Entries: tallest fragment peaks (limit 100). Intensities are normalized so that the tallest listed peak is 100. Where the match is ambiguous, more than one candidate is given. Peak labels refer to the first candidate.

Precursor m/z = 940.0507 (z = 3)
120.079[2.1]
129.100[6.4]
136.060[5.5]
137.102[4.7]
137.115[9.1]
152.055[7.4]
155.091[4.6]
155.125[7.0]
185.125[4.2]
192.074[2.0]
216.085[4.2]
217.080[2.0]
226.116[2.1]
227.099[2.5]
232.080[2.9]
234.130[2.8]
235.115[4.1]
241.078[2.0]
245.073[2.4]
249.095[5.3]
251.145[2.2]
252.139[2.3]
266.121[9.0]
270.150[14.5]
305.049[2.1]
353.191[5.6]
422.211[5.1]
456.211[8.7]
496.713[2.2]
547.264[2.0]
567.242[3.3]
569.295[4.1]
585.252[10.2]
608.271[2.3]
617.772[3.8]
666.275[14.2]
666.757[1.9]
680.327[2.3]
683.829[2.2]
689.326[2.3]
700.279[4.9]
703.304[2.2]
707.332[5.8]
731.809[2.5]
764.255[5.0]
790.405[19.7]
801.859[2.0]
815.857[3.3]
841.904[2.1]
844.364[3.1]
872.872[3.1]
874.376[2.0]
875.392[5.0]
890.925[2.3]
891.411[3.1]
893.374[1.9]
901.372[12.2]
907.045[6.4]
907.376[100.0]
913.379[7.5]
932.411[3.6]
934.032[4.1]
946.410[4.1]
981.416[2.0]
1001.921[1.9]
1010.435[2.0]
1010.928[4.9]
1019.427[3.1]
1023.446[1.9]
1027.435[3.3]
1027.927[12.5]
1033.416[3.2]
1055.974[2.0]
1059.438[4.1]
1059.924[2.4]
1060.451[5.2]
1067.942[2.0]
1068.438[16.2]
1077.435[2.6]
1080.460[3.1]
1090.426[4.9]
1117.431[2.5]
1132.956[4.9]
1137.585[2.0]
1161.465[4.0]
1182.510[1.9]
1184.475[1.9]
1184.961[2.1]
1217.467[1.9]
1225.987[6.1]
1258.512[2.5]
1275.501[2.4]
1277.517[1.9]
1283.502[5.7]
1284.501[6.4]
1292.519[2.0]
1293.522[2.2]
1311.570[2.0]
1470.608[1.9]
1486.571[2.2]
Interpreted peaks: 155.13 y_1 +K[Label:13C(6)15N(2)] | 270.15 y_2 +D | 456.21 y_4 +GE | 585.25 y_5 +E | 700.28 y_6 +D | 1033.42 y_9 +GFE | 1161.47 y_11 +AG | 1258.51 y_12 +P | 1486.57 y_16 | 1027.93 y_20^2 | 353.19 b_2 +R[Label:13C(6)15N(4)]W | 764.26 b_5 +S[Phospho]ED | 666.76 b_9^2 | 1059.92 b_19^2 | 1117.43 b_20^2 +D | 137.12 y_1-H2O | 252.14 y_2-H2O | 567.24 y_5-H2O | 1019.43 y_20-NH3^2 | 1184.48 y_23-H3PO4^2 | 1277.52 y_24-H3PO4^2 | 422.21 b_3-H3PO4 | 666.28 b_5-H3PO4 | 496.71 b_7-H3PO4^2 | 617.77 b_9-H3PO4^2 | 703.30 b_12-H3PO4^2 | 731.81 b_13-H3PO4^2 | 815.86 b_15-H3PO4^2 | 844.36 b_16-H3PO4^2 | 872.87 b_17-H3PO4^2 | 946.41 b_18-H3PO4^2 | 1010.93 b_19-H3PO4^2 | 1068.44 b_20-H3PO4^2 | 1132.96 b_21-H3PO4^2 | 1225.99 b_23-H3PO4^2 | 1283.50 b_24-H3PO4^2 | 907.38 p-H3PO4^3 | 934.03 p-H2O^3 | 217.08 internal-ED-CO | 226.12 internal-GPA | 245.07 internal-ED | 120.08 Imm-F | 1184.96 y_23-H3PO4^2 iso1
Best candidate: R[Label:13C(6)15N(4)]WS[Phospho]EDC[Carbamidomethyl]R[Label:13C(6)15N(4)]LEGGGGPAGGFEDEGEDK[Label:13C(6)15N(2)]
Conf.: near certain
PTMs: a heavy SILAC label on R1, phosphorylation on S3, carbamidomethylation on C6, a heavy SILAC label on R7 and a heavy SILAC label on K25; Formula: C93[13C]18H165N24[15N]10O47PS; Precursor mass error: -1.0 ppm; Matched intensity: 58%; Cleavages seen: 11 of 24; Protein match: ETS domain-containing transcription factor ERF (ERF, P50548); Species: Homo sapiens; Precursor neutral mass: 2817.130 Da; Order not shown by the fragments: R1-W2, S3-D5, C6-E9, A15-G16, G17-E19, G22-E23

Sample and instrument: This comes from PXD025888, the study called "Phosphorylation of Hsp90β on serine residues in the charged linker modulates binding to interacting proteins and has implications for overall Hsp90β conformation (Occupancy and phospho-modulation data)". The sample comes from Homo sapiens. The peptides were measured on Orbitrap Fusion.